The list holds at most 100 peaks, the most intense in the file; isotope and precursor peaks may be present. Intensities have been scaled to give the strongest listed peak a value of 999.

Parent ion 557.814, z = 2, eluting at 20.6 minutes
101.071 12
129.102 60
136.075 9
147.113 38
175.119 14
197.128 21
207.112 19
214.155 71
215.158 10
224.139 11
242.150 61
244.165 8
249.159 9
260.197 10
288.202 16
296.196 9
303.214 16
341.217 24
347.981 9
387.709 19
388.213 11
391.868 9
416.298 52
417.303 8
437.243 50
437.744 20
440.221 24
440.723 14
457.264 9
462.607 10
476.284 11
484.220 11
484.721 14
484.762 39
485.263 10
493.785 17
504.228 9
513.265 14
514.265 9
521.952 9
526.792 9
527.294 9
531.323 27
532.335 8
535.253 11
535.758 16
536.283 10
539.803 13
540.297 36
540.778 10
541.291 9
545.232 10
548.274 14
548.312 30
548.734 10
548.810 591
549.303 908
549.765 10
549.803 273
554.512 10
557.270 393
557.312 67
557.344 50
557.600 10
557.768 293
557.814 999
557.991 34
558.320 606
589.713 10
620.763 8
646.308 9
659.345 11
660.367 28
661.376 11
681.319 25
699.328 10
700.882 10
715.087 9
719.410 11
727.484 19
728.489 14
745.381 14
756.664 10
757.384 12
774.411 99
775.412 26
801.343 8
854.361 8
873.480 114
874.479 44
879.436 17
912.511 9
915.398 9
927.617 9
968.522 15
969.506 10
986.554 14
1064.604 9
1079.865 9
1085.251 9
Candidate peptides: {"QLVNEDLRK": "confident, 99%"}
Modifications: none
Calculated mass: 1113.6142 Da
Explained intensity: 74%
Bonds covered: 8 of 8
Fragment annotation: a1 (101.071) | y1-H2O (129.102) | y1 (147.113) | a2 (214.155) | a2+i (215.158) | b2-H2O (224.139) | b2 (242.150) | y2 (303.214) | b3 (341.217) | y6²⁺ (387.709) | y6²⁺+i (388.213) | y3 (416.298) | y3+i (417.303) | y7²⁺ (437.243) | y7²⁺+i (437.744) | b8²⁺ (484.762) | b8²⁺+i (485.263) | y8²⁺ (493.785) | int EDLR (514.265) | y4 (531.323) | precursor-H2O²⁺ (548.810) | precursor-NH3²⁺ (549.303) | precursor-NH3²⁺+i (549.803) | precursor²⁺ (557.814) | precursor²⁺+i (558.320) | y5 (660.367) | y5+i (661.376) | b6-H2O (681.319) | b6 (699.328) | y6-NH3 (757.384) | y6 (774.411) | y6+i (775.412) | y7 (873.480) | y7+i (874.479) | b8 (968.522) | y8 (986.554)

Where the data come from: Which fragmentation method? HCD. Source: synthetic peptides.